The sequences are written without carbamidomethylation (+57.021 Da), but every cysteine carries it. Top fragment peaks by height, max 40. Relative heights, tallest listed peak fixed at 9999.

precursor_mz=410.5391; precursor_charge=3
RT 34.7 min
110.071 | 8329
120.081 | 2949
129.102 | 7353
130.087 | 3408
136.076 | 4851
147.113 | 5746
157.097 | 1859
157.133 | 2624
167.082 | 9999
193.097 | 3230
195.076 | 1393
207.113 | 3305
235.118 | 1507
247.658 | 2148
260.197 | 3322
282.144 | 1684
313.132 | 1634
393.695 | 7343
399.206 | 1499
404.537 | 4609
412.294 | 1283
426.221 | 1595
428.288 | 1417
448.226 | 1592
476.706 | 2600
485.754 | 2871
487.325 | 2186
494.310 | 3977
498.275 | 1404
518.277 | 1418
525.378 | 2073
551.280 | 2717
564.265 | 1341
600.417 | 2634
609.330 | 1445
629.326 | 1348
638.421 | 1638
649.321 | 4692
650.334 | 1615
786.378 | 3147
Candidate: QMAIHMEELK
Assignment confidence: almost certain, 99%
Monoisotopic mass: 1228.5944 Da
Backbone bonds with an ion: 7 of 9
Source protein: Golgb1 protein (Golgb1, B2RWW2)
Position in protein: 2230-2239
Species: Mus musculus
Precursor neutral mass: 1228.595 Da
Stretches of unproven order: A3-I4
Fragment annotation:
- 110.071: H immonium
- 129.102: y1-H2O
- 130.087: y1-NH3
- 147.113: y1
- 260.197: y2
- 282.144: b5-H2O(2+)
- 313.132: b3-H2O
- 393.695: y6(2+)
- 404.537: prec-H2O(3+)
- 426.221: b4-H2O
- 476.706: b8-H2O(2+)
- 485.754: y8(2+)
- 518.277: y4
- 551.280: y9(2+)
- 564.265: b5-NH3
- 649.321: y5
- 786.378: y6

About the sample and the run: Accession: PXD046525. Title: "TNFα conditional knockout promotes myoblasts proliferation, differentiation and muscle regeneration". This sample is of Mus musculus origin. Conditions of this sample: material: primary myoblasts; genotype: floxed control (Tnf flox); time: 2 days differentiation; extract: cytoplasmic protein fraction. Proteins were digested with trypsin. Fragmentation was carried out by HCD, with Orbitrap Exploris 480 as the instrument.